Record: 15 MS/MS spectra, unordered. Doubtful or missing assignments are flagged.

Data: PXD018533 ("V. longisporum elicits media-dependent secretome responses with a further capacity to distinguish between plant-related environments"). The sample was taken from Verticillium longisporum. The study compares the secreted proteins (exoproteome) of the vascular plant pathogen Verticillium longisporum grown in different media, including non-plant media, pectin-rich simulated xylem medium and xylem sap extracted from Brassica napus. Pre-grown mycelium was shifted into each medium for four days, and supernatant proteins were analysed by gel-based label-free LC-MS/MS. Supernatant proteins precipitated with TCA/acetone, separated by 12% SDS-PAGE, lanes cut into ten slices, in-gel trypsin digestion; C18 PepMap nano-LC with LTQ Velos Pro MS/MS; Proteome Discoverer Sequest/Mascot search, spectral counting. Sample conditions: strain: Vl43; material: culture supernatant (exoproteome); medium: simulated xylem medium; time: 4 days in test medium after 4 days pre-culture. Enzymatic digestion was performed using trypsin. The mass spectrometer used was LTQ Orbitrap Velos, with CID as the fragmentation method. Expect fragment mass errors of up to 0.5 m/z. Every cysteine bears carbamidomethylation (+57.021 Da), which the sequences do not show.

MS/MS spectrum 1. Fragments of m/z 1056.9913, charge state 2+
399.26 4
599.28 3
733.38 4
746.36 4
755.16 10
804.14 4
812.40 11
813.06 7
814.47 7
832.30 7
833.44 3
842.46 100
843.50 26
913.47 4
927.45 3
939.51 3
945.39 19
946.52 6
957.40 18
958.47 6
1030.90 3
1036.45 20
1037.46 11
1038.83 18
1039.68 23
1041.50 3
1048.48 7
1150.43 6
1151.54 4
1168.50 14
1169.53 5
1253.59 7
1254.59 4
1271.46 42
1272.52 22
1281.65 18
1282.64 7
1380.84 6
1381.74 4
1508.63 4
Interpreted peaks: y3 = 399.26; y5 = 599.28; y7 = 842.46; y8 = 957.40; y10 = 1168.50; y11 = 1281.65; y12 = 1380.84; y13 = 1508.63; y13++ = 755.16; y14++ = 812.40; y16++ = 913.47; b6 = 733.38; b7 = 832.30; b8 = 945.39; b11 = 1271.46; y8-H2O = 939.51; y9-H2O = 1036.45; y10-H2O = 1150.43; b7-H2O = 814.47; b8-H2O = 927.45; b9-H2O = 1041.50; b11-H2O = 1253.59; b7 13C = 833.44; y7 13C = 843.50; b8 13C = 946.52; y8 13C = 958.47; y9-H2O 13C = 1037.46; y10 13C = 1169.53; b11 13C = 1272.52; y11 13C = 1282.64; y12 13C = 1381.74
Best match: WTSDDKVINPN[+0.9840]GWAESHR 0.98
Molecular formula: C92H133N27O31
Mass error: +0.9 ppm
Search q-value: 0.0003
Order not fixed by the main ion series: W1-T2, S3-D4, N9-P10, G12-W13, A14-E15, S16-R18

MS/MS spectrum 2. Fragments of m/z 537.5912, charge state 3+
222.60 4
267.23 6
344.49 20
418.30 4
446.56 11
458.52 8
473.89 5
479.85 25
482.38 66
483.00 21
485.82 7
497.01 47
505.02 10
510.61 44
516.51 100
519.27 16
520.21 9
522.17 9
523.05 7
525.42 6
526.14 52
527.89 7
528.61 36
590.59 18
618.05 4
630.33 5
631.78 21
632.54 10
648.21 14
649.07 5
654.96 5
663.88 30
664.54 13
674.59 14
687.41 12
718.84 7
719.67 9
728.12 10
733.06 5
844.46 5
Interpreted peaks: y3++ = 222.60; y5 = 687.41; y5++ = 344.49; y7++ = 482.38; y9++ = 590.59; y10++ = 663.88; y11++ = 728.12; y11+++ = 485.82; b5 = 648.21; y10-H2O++ = 654.96; b5-H2O = 630.33; b8-H2O++ = 510.61; b10-H2O++ = 631.78; b11+++ or y11-H2O+++ = 479.85; b5 13C = 649.07
Best match: [+27.9949]-KQM[+15.9949]TDFENELRR 0.90
Molecular formula: C66H107N21O24S
Mass error: -0.1 ppm
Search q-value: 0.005
Order not fixed by the main ion series: T4-D5, F6-E7, N8-E9, L10-R12

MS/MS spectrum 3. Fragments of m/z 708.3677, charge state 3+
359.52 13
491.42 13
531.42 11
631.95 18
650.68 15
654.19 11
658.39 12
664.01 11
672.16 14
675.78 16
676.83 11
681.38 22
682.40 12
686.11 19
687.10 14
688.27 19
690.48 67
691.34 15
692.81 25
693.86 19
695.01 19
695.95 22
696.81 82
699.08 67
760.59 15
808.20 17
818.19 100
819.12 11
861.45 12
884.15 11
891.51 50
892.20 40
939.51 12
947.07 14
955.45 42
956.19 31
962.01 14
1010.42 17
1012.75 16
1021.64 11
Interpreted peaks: y5 = 491.42; y10 = 1010.42; y16++ = 818.19; y17++ = 891.51; y18++ = 955.45; y19++ = 1012.75
Best match: VNQFNGRPVTSGFQ[+0.9840]VSGSIK 0.45; else VNQFN[+0.9840]GRPVTSGFQVSGSIK 0.40
Localization is not certain.

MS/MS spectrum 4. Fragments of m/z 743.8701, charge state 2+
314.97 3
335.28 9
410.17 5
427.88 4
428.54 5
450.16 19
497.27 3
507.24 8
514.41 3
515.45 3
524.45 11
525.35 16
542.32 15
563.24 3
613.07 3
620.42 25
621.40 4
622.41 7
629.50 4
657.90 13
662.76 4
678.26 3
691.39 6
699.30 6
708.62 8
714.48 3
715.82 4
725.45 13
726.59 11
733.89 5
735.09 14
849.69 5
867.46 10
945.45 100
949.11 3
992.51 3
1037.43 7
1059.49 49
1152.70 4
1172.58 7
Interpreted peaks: y2 = 335.28; y3 = 450.16; y4 = 563.24; y5 = 620.42; y8 = 945.45; y9 = 1059.49; y10 = 1172.58; y12++ = 657.90; y13++ = 708.62; b6 = 542.32; b9 = 867.46; b11 = 1037.43; b12 = 1152.70; b5-H2O = 410.17; b6-NH3 = 525.35; a6 = 514.41; precursor-H2O++ = 735.09
Best match: ATAALNPN[+0.9840]LGIDCR 0.90
Molecular formula: C61H103N19O22S
Mass error: +0.7 ppm
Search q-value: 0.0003
Order not fixed by the main ion series: P7-L9, C13-R14

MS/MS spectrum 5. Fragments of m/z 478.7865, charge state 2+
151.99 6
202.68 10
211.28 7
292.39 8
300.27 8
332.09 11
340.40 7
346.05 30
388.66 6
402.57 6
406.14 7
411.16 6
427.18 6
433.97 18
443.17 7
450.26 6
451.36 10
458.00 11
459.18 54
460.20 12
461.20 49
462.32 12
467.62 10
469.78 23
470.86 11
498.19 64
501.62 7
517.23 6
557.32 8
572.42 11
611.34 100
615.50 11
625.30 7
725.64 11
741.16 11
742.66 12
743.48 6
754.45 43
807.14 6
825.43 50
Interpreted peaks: y3 = 346.05; y4 = 459.18; y5 = 572.42; b5 = 498.19; b6 = 611.34; b7 = 754.45; b8 = 825.43; precursor-H2O++ = 469.78; y4 13C = 460.20
Best match: IAAEILE[+14.0157]AL 0.90
Molecular formula: C44H77N9O14
Mass error: -0.6 ppm
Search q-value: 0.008
Order not fixed by the main ion series: I1-E4

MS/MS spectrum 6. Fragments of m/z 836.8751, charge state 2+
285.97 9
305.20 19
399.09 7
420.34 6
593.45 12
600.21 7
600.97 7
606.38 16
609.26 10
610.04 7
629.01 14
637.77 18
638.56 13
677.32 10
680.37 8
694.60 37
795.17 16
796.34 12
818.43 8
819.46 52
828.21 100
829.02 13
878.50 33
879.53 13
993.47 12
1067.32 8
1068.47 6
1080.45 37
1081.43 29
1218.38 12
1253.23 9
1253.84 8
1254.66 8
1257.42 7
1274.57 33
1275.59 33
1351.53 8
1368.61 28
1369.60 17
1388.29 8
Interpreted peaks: y3 = 305.20; y4 = 420.34; y6 = 606.38; y7 = 677.32; y9 = 878.50; y10 = 993.47; y11 = 1080.45; y12++ = 609.26; y13 = 1274.57; y13++ = 637.77; y14++ = 694.60; b4 = 399.09; b6 = 593.45; b7 = 680.37; b11 = 1067.32; b14 = 1368.61; y12-H2O++ = 600.21; y13-NH3 = 1257.42; y13-H2O++ = 629.01; b14-NH3 = 1351.53; precursor-H2O++ = 828.21; y9 13C = 879.53; b11 13C = 1068.47; y11 13C = 1081.43; y13 13C = 1275.59
Best match: [+27.9949]-GSLIGHSDSNAGEDTGK 0.90
Molecular formula: C66H105N21O30
Mass error: +1.2 ppm
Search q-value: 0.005
Order not fixed by the main ion series: G1-L3, S9-N10, G12-E13, T15-K17

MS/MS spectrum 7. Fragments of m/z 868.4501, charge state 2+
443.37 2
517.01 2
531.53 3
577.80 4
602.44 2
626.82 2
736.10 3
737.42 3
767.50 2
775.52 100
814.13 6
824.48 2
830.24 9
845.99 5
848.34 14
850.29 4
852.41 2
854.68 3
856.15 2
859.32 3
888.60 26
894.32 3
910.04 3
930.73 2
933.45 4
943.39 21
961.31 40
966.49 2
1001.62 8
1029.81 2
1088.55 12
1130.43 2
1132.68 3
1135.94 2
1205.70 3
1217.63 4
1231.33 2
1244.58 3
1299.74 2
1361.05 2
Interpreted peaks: y4 = 531.53; y6 = 775.52; y7 = 888.60; y8 = 1001.62; y9 = 1088.55; y10 = 1217.63; y12++ = 737.42; b7 = 848.34; b8 = 961.31; b10 = 1205.70; b7-H2O = 830.24; b8-H2O = 943.39; a8 = 933.45
Best match: FDLE[+14.0157]ESLLPFLENR 0.75; else FDLEE[+14.0157]SLLPFLENR 0.10
Localization is not certain.

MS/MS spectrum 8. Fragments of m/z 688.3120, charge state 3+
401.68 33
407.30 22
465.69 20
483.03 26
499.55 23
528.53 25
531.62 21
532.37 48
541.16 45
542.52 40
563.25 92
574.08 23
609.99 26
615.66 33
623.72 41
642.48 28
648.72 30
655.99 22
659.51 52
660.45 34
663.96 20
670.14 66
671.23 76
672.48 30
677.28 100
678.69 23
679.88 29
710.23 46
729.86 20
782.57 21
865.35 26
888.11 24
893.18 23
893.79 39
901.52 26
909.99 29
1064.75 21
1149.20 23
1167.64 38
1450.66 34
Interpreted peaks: y5 = 563.25; y6 = 710.23; y15++ = 901.52; b9++ = 541.16; b10 = 1167.64; b11++ = 677.28; b14++ = 865.35; b9-H2O++ = 531.62
Best match: TCAQ[+0.9840]RDEFASWFLDTSK 0.40

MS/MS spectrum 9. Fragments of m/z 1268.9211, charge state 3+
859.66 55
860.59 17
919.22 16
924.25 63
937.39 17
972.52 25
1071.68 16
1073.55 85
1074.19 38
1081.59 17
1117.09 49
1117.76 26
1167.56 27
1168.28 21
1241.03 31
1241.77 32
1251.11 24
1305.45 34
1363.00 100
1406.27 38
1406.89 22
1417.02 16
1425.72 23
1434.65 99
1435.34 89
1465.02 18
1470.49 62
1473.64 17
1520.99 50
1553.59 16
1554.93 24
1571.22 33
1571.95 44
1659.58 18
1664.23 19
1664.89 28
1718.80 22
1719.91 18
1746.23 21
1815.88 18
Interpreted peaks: y6 = 859.66; y7 = 972.52; y8 = 1071.68; y14 = 1718.80; y15++ = 924.25; y18++ = 1073.55; y19++ = 1117.09; y20++ = 1167.56; y21++ = 1241.03; y23++ = 1305.45; y24++ = 1363.00; y25++ = 1406.27; y26++ = 1434.65; y27++ = 1470.49; y28++ = 1520.99; y29++ = 1571.22; y30++ = 1664.23; y31++ = 1746.23; b8 = 937.39; b10 = 1081.59; b16 = 1659.58; b27++ = 1417.02; b28++ = 1473.64; b33++ = 1815.88; y26-H2O++ = 1425.72; y6 13C = 860.59; y14 13C = 1719.91
Best match: DAQYWTTAGSN[+0.9840]GAFTSPAMKPGTYTQVLYQTEYR 0.80; else DAQYWTTAGSNGAFTSPAMKPGTYTQ[+0.9840]VLYQTEYR 0.10
Localization is not certain.

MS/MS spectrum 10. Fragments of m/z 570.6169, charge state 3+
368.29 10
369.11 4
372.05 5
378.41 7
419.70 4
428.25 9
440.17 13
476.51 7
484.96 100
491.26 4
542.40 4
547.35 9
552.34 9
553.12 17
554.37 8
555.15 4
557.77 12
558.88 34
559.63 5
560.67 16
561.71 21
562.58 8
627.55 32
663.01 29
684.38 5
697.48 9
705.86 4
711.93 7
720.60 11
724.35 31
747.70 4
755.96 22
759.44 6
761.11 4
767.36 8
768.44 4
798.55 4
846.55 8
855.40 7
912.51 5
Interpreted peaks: y4 = 547.35; y5 = 684.38; y6 = 798.55; y8++ = 484.96; y11++ = 627.55; y12++ = 663.01; y13++ = 720.60; y14++ = 755.96; b10 = 912.51; b4-H2O = 368.29; b5-NH3 = 440.17; b6-H2O = 552.34; b6-NH3 = 553.12; b8-H2O = 724.35; b9++ or y7++ = 428.25
Best match: QAAN[+0.9840]AIGDIGNHCIVR 0.95
Molecular formula: C70H116N24O24S
Mass error: -1.5 ppm
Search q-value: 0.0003
Protein match: Carboxylic ester hydrolase (BN1708_010255, A0A0G4KPQ8)
Residues: 384-399
Order not fixed by the main ion series: Q1-A2, I6-D8, I9-G10, C13-R16

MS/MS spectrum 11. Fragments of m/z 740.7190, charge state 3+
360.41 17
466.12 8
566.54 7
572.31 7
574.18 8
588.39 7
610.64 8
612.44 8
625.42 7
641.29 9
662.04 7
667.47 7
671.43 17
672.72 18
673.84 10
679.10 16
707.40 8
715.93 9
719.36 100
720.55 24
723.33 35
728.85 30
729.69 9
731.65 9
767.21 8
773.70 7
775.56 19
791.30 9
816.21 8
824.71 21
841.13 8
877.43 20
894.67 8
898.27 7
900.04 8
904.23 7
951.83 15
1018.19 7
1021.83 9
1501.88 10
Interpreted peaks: y7 = 719.36; y7++ = 360.41; y9 = 877.43; y12++ = 588.39; y13++ = 662.04; y15++ = 775.56; b6 = 572.31; b7 = 671.43; b9 = 898.27; b13++ = 672.72; b14++ = 715.93; b15 = 1501.88; y16-H2O++ = 816.21; y19-H2O++ or y19-NH3++ = 951.83; y7 13C = 720.55
Best match: SVNN[+0.9840]GVVINFNLASAPGAATFR 0.75; else SVN[+0.9840]NGVVINFNLASAPGAATFR 0.15
Localization is not certain.

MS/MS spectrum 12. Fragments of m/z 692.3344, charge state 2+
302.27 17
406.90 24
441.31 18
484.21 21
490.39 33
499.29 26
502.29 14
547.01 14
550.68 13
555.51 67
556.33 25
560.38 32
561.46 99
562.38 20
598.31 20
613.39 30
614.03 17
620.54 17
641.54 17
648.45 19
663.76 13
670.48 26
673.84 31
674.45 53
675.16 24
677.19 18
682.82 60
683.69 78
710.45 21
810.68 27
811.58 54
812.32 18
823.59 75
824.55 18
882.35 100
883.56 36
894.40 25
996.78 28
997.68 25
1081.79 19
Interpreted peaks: y3 = 490.39; y4 = 561.46; y5 = 674.45; y6 = 811.58; y7 = 882.35; y8++ = 499.29; y10++ = 613.39; b5 = 502.29; b7 = 710.45; b8 = 823.59; b9 = 894.40; b5-H2O = 484.21; precursor-H2O++ = 683.69; y4 13C = 562.38; b8 13C = 824.55
Best match: TGDLDAHIAWQ[+0.9840]R 0.95
Molecular formula: C60H90N18O20
Mass error: -2.6 ppm
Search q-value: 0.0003
Order not fixed by the main ion series: T1-G2, D3-L4, W10-R12

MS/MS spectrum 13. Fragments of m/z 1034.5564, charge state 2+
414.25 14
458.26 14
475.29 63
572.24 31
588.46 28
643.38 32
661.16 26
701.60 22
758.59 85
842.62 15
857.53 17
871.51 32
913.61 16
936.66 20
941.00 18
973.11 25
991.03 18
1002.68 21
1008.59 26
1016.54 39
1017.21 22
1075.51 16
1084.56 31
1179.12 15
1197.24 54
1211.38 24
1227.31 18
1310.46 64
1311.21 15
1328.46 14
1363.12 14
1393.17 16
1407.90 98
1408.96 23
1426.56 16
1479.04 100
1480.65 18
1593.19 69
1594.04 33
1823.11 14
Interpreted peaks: y4 = 475.29; y5 = 588.46; y6 = 701.60; y7 = 758.59; y8 = 871.51; y14 = 1407.90; y15 = 1479.04; b8 = 661.16; b10 = 857.53; b13 = 1084.56; b17 = 1480.65; b20 = 1823.11; y4-NH3 = 458.26; b5-H2O = 414.25; b7-H2O = 572.24; b8-H2O = 643.38; b15 or y13 = 1310.46; y14 13C = 1408.96
Best match: [+27.9949]-TGGTSSAAPVVAGIIGLLNDAR 0.85
Molecular formula: C88H150N26O31
Mass error: +1.1 ppm
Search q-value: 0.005
Order not fixed by the main ion series: T1-A7, P9-V10, V11-G13, N19-D20, A21-R22

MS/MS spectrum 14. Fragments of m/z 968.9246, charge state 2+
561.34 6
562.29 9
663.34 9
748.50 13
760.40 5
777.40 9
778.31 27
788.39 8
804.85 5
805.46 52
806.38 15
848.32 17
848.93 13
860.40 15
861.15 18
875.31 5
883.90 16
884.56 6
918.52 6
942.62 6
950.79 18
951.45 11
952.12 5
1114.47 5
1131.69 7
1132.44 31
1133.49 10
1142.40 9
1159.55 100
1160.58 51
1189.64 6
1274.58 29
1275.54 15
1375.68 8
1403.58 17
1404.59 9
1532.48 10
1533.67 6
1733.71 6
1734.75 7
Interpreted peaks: y5 = 562.29; y7 = 748.50; y8 = 805.46; y9 = 918.52; y12 = 1159.55; y13 = 1274.58; y14 = 1403.58; y15 = 1532.48; y16++ = 848.32; y17++ = 883.90; b6 = 663.34; b7 = 778.31; b8 = 875.31; b11 = 1132.44; b12 = 1189.64; b14 = 1375.68; b17 = 1733.71; y8-NH3 = 788.39; b7-H2O = 760.40; b11-H2O = 1114.47; y8 13C = 806.38; b11 13C = 1133.49; y12 13C = 1160.58; y13 13C = 1275.54; y14 13C = 1404.59; y15 13C = 1533.67; b17 13C = 1734.75
Best match: GIAYQ[+0.9840]EDPSGLGGENEDGK 0.95
Molecular formula: C80H121N21O35
Mass error: +0.6 ppm
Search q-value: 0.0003
Order not fixed by the main ion series: G1-I2, S9-G10, G13-E14, N15-D17, G18-K19

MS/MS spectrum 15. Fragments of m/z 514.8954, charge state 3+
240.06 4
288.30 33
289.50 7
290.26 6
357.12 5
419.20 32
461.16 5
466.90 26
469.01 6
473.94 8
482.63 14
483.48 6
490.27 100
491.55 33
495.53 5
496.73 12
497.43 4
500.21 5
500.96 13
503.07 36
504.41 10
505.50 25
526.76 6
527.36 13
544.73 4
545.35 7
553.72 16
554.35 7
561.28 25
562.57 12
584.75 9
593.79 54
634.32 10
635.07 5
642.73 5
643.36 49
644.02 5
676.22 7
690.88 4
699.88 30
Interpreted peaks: y3 = 419.20; y4 = 490.27; y5 = 561.28; y6 = 676.22; y9++ = 496.73; y11++ = 593.79; y12++ = 643.36; y13++ = 699.88; y13+++ = 466.90; b4 = 357.12; b10++ = 491.55; b11++ = 527.36; b12++ = 562.57; y11-H2O++ = 584.75; y12-H2O++ = 634.32; b3-H2O = 240.06; b10-H2O++ = 482.63; b12-H2O++ = 553.72
Best match: GSLVGHSDNN[+0.9840]AAEDR 0.75; else GSLVGHSDN[+0.9840]NAAEDR 0.25
Localization is not certain.